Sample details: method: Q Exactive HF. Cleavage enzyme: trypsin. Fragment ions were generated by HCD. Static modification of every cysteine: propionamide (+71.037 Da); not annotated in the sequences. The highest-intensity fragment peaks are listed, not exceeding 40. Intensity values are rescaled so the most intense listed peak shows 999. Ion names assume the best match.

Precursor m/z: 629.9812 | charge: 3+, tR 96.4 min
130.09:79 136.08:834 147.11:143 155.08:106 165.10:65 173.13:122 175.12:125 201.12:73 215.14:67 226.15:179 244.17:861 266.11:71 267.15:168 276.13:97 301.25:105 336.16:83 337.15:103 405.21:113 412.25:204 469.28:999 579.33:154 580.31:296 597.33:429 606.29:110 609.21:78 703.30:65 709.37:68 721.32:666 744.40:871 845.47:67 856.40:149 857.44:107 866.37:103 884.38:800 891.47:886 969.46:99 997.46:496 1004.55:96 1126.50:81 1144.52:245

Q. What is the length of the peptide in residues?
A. It has 17 residues.

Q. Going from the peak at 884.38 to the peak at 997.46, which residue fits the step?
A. The observed gap, 113.08, agrees with the residue mass of leucine or isoleucine (L/I), 113.08.

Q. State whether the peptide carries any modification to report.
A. None to report.

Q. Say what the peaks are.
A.
y1 +K	147.11
y2 +P	244.17
y4 +PA	412.25
y5 +G	469.28
y6 +Q	597.33
y7 +F	744.40
y8 +F	891.47
y9 +L	1004.55
b3 +KFE	405.21
b6 +GGS	606.29
b7 +D	721.32
b8 +Y	884.38
b9 +L	997.46
b10 +F	1144.52
y1-NH3	130.09
y2-H2O	226.15
y6-NH3	580.31
b7-H2O	703.30
b8-H2O	866.37
a9	969.46
int GP	155.08
int FQ	276.13
immonium Y	136.08

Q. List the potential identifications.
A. KFEGGSDYLFFQGPAPK 99%

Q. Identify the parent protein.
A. Uncharacterized protein (PANT1444_LOCUS3807, A0A7S0HD95, Phaeocystis antarctica), residues 82 to 98.

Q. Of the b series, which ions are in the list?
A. b3, b6, b7, b8, b9 and b10.

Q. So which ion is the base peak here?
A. m/z 469.28 is labelled y5, which refers to the last 5 residues (GPAPK), charge 1+.